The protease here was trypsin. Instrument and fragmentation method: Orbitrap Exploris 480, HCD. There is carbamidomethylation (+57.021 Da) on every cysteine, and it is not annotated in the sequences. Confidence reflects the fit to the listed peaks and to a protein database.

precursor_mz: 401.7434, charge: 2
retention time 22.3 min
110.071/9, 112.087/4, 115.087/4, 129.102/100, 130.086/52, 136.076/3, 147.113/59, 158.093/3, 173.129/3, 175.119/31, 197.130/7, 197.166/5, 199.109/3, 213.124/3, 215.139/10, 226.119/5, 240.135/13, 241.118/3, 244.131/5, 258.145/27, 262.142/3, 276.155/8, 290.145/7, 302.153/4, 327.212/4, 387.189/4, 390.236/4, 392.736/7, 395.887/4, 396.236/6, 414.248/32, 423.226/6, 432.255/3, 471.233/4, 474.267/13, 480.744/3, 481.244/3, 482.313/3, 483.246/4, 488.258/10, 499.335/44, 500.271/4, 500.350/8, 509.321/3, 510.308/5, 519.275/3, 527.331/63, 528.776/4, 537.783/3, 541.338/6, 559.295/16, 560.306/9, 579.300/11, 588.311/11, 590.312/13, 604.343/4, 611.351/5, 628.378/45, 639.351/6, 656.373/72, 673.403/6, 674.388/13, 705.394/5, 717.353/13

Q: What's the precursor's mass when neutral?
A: The m/z less the proton mass (1.00728), all multiplied by 2, is 801.472 Da.

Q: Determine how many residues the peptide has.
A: A total of 7 residues.

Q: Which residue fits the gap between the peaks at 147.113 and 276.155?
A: A gap of 129.042 fits glutamate (E), residue mass 129.043.

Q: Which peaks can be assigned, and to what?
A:
y1: 147.113
y2: 276.155
b3: 327.212
b4: 414.248
b5: 527.331
b6: 656.373
y1-H2O: 129.102
y1-NH3: 130.086
y2-H2O: 258.145
b4-H2O: 396.236
b5-H2O: 509.321
b5-NH3: 510.308
b6-NH3: 639.351
a5: 499.335
a6: 628.378
precursor-H2O 2+: 392.736
R-NH3 immonium: 112.087

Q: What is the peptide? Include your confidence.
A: {"RVASLEK": 0.90}

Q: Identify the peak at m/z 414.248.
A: m/z 414.248: b4, the first 4 residues (RVAS), charge 1+.

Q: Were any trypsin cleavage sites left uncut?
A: The count is 1, after R1.